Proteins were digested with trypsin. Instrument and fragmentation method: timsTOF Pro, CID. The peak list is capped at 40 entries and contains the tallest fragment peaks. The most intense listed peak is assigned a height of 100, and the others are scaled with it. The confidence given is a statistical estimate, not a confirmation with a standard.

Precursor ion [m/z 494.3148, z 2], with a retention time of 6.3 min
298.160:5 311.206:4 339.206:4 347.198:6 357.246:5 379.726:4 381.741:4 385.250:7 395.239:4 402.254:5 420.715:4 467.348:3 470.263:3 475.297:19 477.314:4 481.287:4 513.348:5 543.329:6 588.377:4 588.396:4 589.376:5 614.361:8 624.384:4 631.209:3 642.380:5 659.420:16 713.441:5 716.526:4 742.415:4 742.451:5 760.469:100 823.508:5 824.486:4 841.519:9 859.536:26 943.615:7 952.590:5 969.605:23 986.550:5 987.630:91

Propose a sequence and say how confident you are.
KVTALKEAK (near certain)

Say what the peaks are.
347.198: y3; 385.250: int. VTAL; 475.297: y4; 513.348: b5; 588.377: y5; 659.420: y6; 742.451: y7-H2O; 760.469: y7; 823.508: b8-H2O; 841.519: b8; 859.536: y8; 987.630: p